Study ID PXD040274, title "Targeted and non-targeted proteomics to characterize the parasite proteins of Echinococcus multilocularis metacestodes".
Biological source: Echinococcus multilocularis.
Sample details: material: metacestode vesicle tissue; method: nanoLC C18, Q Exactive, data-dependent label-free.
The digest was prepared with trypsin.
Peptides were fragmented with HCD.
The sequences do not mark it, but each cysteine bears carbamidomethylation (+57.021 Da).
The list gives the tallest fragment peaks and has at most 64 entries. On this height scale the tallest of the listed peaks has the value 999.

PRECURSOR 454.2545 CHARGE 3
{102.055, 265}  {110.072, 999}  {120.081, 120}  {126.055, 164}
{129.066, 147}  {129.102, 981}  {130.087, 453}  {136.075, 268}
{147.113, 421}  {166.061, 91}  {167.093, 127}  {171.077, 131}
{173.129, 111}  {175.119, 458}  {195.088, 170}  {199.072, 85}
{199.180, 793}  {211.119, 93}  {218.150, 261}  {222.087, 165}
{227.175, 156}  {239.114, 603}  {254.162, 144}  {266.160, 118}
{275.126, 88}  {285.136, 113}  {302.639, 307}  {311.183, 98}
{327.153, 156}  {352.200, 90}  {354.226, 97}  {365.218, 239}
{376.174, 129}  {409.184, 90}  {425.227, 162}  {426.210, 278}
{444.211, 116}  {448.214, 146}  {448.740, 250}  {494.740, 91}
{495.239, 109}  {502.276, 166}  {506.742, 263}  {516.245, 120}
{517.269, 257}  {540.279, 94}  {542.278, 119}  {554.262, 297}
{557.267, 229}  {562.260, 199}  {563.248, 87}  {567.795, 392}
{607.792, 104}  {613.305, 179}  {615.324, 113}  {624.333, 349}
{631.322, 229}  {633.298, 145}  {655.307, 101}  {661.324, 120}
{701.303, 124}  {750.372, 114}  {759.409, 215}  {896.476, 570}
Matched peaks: 147.11 y1, 218.15 y2, 365.22 y3, 502.28 y4, 631.32 y5, 759.41 y6, 896.48 y7, 448.74 y7²⁺, 517.27 y8²⁺, 567.80 y9²⁺, 624.33 y10²⁺, 227.18 b2, 129.10 y1-H2O, 130.09 y1-NH3, 613.31 y5-H2O, 615.32 y10-H2O²⁺, 199.18 a2, 211.12 int TH-CO, 239.11 int TH, 266.16 int HK, 275.13 int HH, 285.14 int HF, 352.20 int LTH, 376.17 int THH, 102.06 E immonium, 110.07 H immonium, 120.08 F immonium
Proposed peptides: {"LLTHHKEHFAK": "very strong, 99%"}
Modified residues: none
Theoretical neutral mass: 1359.7412 Da
Bonds covered: 10 of 10
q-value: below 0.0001
Protein: T-complex protein 1 subunit beta (EmuJ_000702700, A0A068Y3Z8)
Protein positions: 252-262
Species: Echinococcus multilocularis
Measured neutral mass: 1359.742 Da
Probably mixed in: RPGNEM[+15.9949]VNSADR [z=3] - 175.12 y1, 254.16 b2, 311.18 b3, 425.23 b4, 448.21 y4, 562.26 y5, 661.32 y6, 701.30 b6